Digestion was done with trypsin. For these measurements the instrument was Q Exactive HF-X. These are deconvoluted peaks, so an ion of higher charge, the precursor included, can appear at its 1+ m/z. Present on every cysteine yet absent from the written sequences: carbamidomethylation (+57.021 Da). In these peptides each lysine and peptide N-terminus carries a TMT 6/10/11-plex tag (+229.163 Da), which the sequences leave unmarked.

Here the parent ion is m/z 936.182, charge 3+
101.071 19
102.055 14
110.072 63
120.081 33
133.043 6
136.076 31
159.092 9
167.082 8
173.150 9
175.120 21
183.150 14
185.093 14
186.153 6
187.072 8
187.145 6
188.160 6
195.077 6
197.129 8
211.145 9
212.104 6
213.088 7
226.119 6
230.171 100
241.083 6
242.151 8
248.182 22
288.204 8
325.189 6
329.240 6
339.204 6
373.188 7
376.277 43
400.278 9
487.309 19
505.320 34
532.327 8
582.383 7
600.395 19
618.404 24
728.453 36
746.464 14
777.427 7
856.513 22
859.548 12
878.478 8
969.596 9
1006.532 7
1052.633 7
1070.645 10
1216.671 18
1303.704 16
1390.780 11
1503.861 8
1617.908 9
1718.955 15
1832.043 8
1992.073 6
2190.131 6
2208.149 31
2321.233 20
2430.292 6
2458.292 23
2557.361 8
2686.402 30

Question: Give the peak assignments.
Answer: y1 +R 175.120; y4 +PLF 532.327; y7 +SAS 777.427; y8 +T 878.478; y9 +Q 1006.532; y11 +PI 1216.671; y12 +S 1303.704; b2 +AV 400.278; b3 +S 487.309; b4 +L 600.395; b5 +Q 728.453; b6 +Q 856.513; b7 +L 969.596; b8 +T 1070.645; y20-17 2190.131; b4-18 582.383; b8-18 1052.633; PIQ internal 339.204; immonium Q 101.071; immonium F 120.081; immonium Y 136.076; intact tag 230.171

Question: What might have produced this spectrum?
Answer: AVSLQQLTYGNVSPIQTSASPLFR
Est. probability: 0.98

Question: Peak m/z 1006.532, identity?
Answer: m/z 1006.532 is labelled y9, which refers to the last 9 residues (QTSASPLFR), charge 1+.

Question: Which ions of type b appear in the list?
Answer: b2, b3, b4, b5, b6, b7 and b8.

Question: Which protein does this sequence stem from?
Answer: Poly(A) RNA polymerase GLD2 (TENT2, Q6PIY7), residues 50 to 73.

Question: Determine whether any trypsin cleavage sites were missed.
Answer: It has none.